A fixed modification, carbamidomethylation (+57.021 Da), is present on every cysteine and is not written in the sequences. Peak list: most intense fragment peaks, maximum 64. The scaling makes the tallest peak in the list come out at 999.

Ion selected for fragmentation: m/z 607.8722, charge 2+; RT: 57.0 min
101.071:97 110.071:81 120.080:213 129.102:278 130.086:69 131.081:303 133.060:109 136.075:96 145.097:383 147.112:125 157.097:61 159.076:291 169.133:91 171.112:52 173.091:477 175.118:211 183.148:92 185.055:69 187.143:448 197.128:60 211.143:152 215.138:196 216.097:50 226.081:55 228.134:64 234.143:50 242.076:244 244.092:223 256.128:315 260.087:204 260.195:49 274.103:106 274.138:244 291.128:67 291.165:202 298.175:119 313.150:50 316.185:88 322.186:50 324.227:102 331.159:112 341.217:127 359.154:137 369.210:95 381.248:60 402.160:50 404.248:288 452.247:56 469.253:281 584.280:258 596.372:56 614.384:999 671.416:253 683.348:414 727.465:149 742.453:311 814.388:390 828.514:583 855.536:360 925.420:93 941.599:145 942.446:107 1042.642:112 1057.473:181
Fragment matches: y1 147.112 | y2 234.143 | y3 291.165 | y4 404.248 | y6 614.384 | y7 727.465 | y8 828.514 | y9 941.599 | y10 1042.642 | b2 173.091 | b3 274.138 | y1-H2O 129.102 | y1-NH3 130.086 | y6-H2O 596.372 | b3-H2O 256.128 | b4-H2O 369.210 | a2 145.097 | int TIT-H2O 298.175 | int TIT 316.185 | int IPI 324.227 | int PIIG 381.248
Shortlist: {"TATITIPIIGSK": "almost certain"}
Chemical formula: C55H99N13O17
Monoisotopic mass: 1213.7282 Da
Error: +1.4 ppm
Cleavages seen: 9 of 11
From protein: Uncharacterized protein LOC116303311 (LOC116303311, A0A6P8INS9)
Position in protein: 175-186
Residues whose order the peaks leave open: T1-A2, P7-I8

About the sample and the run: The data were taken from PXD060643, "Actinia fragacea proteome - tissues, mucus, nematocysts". Species: Actinia fragacea. Sample conditions: extract: SDT buffer protein extract, trypsin digest. Digestion was done with trypsin. Mass spectrometer used: Q Exactive HF.